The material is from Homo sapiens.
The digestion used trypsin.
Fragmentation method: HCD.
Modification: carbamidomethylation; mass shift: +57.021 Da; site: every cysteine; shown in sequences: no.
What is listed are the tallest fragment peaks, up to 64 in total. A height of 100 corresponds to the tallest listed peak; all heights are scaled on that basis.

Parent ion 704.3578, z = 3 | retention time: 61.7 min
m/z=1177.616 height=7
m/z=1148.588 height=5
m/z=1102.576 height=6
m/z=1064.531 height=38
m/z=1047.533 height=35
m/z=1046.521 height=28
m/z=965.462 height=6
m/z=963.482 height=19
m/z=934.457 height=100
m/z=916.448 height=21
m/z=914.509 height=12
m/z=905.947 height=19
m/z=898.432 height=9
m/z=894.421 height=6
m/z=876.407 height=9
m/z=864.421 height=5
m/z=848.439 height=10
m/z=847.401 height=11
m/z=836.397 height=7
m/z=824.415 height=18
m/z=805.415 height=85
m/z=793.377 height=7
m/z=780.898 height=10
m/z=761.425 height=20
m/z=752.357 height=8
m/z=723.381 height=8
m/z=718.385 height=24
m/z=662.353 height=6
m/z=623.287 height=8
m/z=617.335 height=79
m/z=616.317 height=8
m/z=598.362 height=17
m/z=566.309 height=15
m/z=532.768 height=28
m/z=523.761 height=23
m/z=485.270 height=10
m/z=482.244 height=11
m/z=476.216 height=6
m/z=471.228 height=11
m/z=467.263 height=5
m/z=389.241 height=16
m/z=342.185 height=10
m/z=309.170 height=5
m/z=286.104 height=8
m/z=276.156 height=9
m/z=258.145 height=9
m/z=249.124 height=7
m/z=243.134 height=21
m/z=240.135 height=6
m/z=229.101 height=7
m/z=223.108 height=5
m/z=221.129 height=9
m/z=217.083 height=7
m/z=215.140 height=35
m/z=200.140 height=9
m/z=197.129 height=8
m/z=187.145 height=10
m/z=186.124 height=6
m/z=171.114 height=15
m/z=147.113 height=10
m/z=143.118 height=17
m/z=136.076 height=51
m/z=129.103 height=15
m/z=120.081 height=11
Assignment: VAGKEIYSDTLESTPMLEK, firm, 99%
Mods: none
Precursor error: +0.6 ppm
Intensity explained: 77%
Measured neutral mass: 2110.052 Da
Fragment assignments:
129.10	y1-H2O
136.08	imm. Y
143.12	a2
147.11	y1
171.11	b2
186.12	int GK
187.15	int TL-CO
197.13	int TL-H2O
200.14	a3
215.14	int TL
217.08	int DT
229.10	int PM
243.13	int EI
258.15	y2-H2O
276.16	y2
309.17	y5++
342.19	int PML
389.24	y3
467.26	b5-H2O
471.23	int PMLE
482.24	b9++
485.27	b5
523.76	b10-H2O++
532.77	b10++
598.36	b6
617.34	y5
718.39	y6
761.43	b7
805.42	y7
916.45	y8-H2O
934.46	y8
963.48	b9
1046.52	b10-H2O
1047.53	y9
1064.53	b10
1148.59	y10
1177.62	b11